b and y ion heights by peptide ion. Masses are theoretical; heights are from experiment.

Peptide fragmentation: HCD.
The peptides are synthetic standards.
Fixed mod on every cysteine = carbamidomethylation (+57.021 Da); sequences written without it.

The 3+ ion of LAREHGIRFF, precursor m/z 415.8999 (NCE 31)
166.086|20 y1
304.169|90 b5 2+
313.155|10 y2
332.680|50 b6 2+
341.230|10 b3
388.714|30 y6 2+
389.222|10 b7 2+
467.272|30 b8 2+
469.256|50 y3
470.272|40 b4
531.286|90 y8 2+
566.804|1000 y9 2+
582.340|50 y4
607.331|10 b5
639.361|250 y5
664.353|20 b6
776.420|20 y6
777.437|10 b7

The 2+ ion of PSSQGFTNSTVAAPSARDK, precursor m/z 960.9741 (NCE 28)
185.092|10 b2
400.183|110 b4
418.241|30 y3
489.278|20 y4
604.273|110 b6
673.363|1000 y6
705.320|50 b7
744.400|360 y7
761.386|30 y15 2+
815.437|460 y8
819.363|70 b8
825.416|120 y16 2+
830.408|30 b17 2+
868.932|360 y17 2+
887.921|230 b18 2+
906.395|30 b9
912.448|190 y18 2+
914.505|150 y9
1007.443|50 b10
1015.553|130 y10
1102.585|160 y11
1106.511|100 b11
1177.548|110 b12
1216.628|160 y12
1248.585|250 b13
1317.676|220 y13
1345.638|30 b14
1464.744|60 y14
1521.766|130 y15

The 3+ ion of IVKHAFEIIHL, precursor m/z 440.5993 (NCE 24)
132.102|160 y1
213.160|230 b2
239.660|20 b4 2+
269.161|50 y2
275.179|40 b5 2+
341.255|20 b3
348.713|50 b6 2+
382.245|80 y3
386.224|40 y6 2+
421.742|30 y7 2+
469.777|40 b8 2+
478.314|50 b4
490.272|320 y8 2+
495.329|50 y4
549.351|50 b5
554.319|650 y9 2+
594.848|210 b10 2+
603.853|1000 y10 2+
624.372|170 y5
696.419|20 b6
771.440|80 y6
825.462|30 b7
842.477|80 y7
938.546|40 b8
979.536|60 y8

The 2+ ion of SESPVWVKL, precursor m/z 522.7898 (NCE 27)
132.102|60 y1
217.082|960 b2
260.197|370 y2
304.114|260 b3
322.710|20 y5 2+
359.265|110 y3
371.237|320 y6 2+
401.167|10 b4
414.753|300 y7 2+
500.235|30 b5
545.345|280 y4
644.413|110 y5
686.314|40 b6
741.466|600 y6
785.383|70 b7
828.498|1000 y7
957.540|20 y8

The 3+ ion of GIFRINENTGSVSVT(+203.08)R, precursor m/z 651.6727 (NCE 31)
171.113|90 b2
175.119|200 y1
294.187|10 b5 2+
415.730|20 b7 2+
472.751|20 b8 2+
474.282|130 b4
479.246|90 y2
523.275|150 b9 2+
551.786|30 b10 2+
578.314|240 y3
587.366|80 b5
595.302|60 b11 2+
665.346|1000 y4
688.352|90 b13 2+
701.409|190 b6
764.415|360 y5
818.418|50 y13 2+
830.452|360 b7
851.447|410 y6
891.953|150 y14 2+
908.468|650 y7
944.495|340 b8
1009.516|90 y8
1045.542|70 b9
1102.564|70 b10
1189.596|90 b11
1288.664|30 b12

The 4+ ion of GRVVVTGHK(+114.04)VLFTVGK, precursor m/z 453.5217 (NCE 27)
147.113|190 y1
152.105|20 y3 2+
202.629|40 y4 2+
204.134|530 y2
206.637|20 b4 2+
214.130|60 b2
256.171|40 b5 2+
276.163|90 y5 2+
303.203|340 y3
306.695|40 b6 2+
313.198|210 b3
350.205|20 b9 3+
383.228|20 b10 3+
403.735|100 b8 2+
404.250|710 y4
412.267|1000 b4
420.923|80 b11 3+
434.251|60 y11 3+
469.945|50 b12 3+
503.308|40 y8 2+
503.628|40 b13 3+
511.335|300 b5
524.804|150 b9 2+
533.319|100 y14 3+
551.319|680 y5
571.838|170 y9 2+
574.338|410 b10 2+
585.353|80 y15 3+
600.348|190 y10 2+
612.383|30 b6
630.880|320 b11 2+
650.872|720 y11 2+
664.403|190 y6
669.404|100 b7
700.406|170 y12 2+
704.415|90 b12 2+
754.938|40 b13 2+
763.471|80 y7
806.463|50 b8
1005.609|40 y8

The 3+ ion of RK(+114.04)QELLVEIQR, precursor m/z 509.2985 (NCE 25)
175.119|50 y1
208.634|10 y3 2+
264.156|30 b3 2+
303.178|70 y2
322.690|130 y5 2+
328.677|60 b4 2+
379.232|50 y6 2+
385.219|350 b5 2+
399.246|30 b2
416.262|280 y3
435.774|10 y7 2+
441.761|400 b6 2+
491.296|130 b7 2+
527.305|80 b3
545.304|820 y4
555.817|70 b8 2+
612.359|10 b9 2+
644.373|1000 y5
656.347|180 b4
757.457|430 y6
769.432|350 b5
870.541|40 y7
882.516|210 b6
981.584|20 b7
1110.627|10 b8